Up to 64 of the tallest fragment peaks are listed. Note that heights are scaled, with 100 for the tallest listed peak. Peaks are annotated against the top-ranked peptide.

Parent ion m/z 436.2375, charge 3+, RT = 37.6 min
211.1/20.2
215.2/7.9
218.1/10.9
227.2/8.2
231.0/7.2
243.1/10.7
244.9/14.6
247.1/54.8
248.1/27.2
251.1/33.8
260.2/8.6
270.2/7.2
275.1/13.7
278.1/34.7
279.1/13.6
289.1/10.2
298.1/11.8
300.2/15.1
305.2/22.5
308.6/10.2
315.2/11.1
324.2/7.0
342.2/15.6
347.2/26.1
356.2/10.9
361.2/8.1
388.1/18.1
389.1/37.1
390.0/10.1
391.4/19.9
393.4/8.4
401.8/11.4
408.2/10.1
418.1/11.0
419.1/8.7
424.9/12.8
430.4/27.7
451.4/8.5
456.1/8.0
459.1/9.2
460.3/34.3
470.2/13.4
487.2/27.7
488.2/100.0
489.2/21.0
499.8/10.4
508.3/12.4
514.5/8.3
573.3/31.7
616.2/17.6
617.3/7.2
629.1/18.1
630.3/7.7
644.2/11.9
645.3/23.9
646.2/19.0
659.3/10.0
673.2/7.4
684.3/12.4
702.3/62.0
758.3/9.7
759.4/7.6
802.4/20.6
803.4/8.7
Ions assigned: 278.1 [y2], 488.2 [y4], 616.2 [y5], 308.6 [y5++], 802.4 [y6], 451.4 [y7++], 508.3 [y8++], 470.2 [y4-H2O], 389.1 [b3-NH3], 673.2 [b5-H2O], 430.4 [p-H2O+++], 390.0 [b3-NH3 M+1], 489.2 [y4 M+1], 617.3 [y5 M+1], 803.4 [y6 M+1]
First choice: QYNVWKPLMK
Chance of being right: 99%
Chemical formula: C62H95N15O14S | Precursor mass error: +0.2 ppm | Share of listed intensity explained: 30% | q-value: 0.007

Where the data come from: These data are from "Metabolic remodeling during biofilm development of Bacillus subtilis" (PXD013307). The sample analysed here came from Bacillus subtilis subsp. subtilis NCIB 3610 = ATCC 6051 = DSM 10. Time-resolved study of metabolic remodeling during pellicle biofilm development in Bacillus subtilis, combining metabolomics, transcriptomics and proteomics. Biofilm cells were sampled at time points from 8 to 32 hours of growth; these runs are proteomic analyses of late biofilm time points. The sample: strain: NCIB 3610; material: pellicle biofilm cells; time: 32 h. The sample was digested using trypsin. Fragmentation was carried out by HCD. Expect fragment mass errors of up to 0.5 m/z.